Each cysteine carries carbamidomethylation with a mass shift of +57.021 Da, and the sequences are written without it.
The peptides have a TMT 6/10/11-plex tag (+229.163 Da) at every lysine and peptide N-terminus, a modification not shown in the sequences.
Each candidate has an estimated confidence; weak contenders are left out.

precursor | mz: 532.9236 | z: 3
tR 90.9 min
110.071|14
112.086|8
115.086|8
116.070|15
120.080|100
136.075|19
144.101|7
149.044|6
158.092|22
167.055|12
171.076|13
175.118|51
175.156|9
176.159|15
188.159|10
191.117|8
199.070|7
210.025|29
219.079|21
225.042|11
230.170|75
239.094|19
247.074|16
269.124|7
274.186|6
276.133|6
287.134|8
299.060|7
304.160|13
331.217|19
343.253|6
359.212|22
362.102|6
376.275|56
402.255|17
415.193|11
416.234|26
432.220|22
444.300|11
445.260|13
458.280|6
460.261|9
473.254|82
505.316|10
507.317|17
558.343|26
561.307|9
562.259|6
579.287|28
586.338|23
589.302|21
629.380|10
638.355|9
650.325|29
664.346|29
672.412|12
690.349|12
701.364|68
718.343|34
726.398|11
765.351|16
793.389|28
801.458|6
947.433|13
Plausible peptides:
#1 EGGIDMDAFQER | confident
Share of listed intensity explained: 58%; Bonds covered: 11 of 11; Taxon: Homo sapiens; Neutral mass: 1595.749 Da
Explained peaks:
112.086,imm(R-NH3)
120.080,imm(F)
158.092,y_1-NH3
175.118,y_1
219.079,int. DM-CO
230.170,whole tag
247.074,int. DM
276.133,int. FQ
287.134,y_2-NH3
304.160,y_2
331.217,a_1
359.212,b_1
362.102,int. DMD
415.193,y_3-NH3
416.234,b_2
432.220,y_3
445.260,a_3
473.254,b_3
558.343,a_4
562.259,y_4-NH3
579.287,y_4
586.338,b_4
650.325,y_5
701.364,b_5
765.351,y_6
947.433,b_7

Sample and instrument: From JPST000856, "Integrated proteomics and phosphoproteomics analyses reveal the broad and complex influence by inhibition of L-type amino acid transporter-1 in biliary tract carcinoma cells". This one is from Homo sapiens. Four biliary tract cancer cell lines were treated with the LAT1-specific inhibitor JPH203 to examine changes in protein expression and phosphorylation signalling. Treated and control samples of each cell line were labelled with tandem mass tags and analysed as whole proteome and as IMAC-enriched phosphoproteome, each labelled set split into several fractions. Experimental condition: strain: KKU-213; material: biliary tract cancer cells; extract: whole proteome. The protease used was trypsin. The experiment used Q Exactive as its mass spectrometer.